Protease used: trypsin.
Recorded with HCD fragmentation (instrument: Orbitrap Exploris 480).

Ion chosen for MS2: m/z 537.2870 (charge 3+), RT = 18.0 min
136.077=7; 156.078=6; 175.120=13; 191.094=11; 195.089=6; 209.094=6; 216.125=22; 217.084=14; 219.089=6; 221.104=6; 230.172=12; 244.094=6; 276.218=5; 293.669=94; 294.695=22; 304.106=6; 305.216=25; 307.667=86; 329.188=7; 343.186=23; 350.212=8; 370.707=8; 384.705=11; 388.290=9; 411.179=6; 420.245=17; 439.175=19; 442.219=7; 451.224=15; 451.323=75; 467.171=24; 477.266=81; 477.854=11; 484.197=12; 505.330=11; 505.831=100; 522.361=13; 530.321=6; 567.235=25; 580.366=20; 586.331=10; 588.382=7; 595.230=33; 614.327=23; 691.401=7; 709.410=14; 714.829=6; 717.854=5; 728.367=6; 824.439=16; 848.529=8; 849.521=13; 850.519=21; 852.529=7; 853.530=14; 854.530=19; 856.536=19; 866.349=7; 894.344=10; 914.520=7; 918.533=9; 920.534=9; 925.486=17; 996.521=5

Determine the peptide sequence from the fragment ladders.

In neutral form, the 3+ precursor at m/z 537.2870 has a mass of 1608.839 Da.

y ladder from the C-terminus, baseline water + proton = 19.018:
y1 451.323: +432.305 = K(+304.21)
y2 580.366: +129.043 = E
y3 709.410: +129.044 = E
y4 824.439: +115.029 = D
y5 925.486: +101.047 = T
y6 996.521: +71.035 = A
Going from the last y ion to the whole peptide (MH+): 613.33 = residues not identified by this step

The b-ion series, read from the N-terminus, with a start of 1.007 (one proton):
b1 420.245: +419.238 = D with the terminal +304.21
b2 477.266: +57.021 = G
b3 614.327: +137.061 = H

[+304.2071]-DGHATDEEK[+304.2071] is the matched peptide, and its calculated mass is 1608.824 Da.

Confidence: 99%
Explained peaks: 451.323 is y_1+ | 580.366 is y_2+ | 709.410 is y_3+ | 824.439 is y_4+ | 925.486 is y_5+ | 996.521 is y_6+ | 420.245 is b_1+ | 477.266 is b_2+ | 614.327 is b_3+ | 307.667 is b_3++ | 343.186 is b_4++ | 451.224 is b_6++ | 691.401 is y_3-H2O+ | 384.705 is b_5-H2O++ | 442.219 is b_6-H2O++ | 586.331 is a_3+ | 305.216 is cleaved tag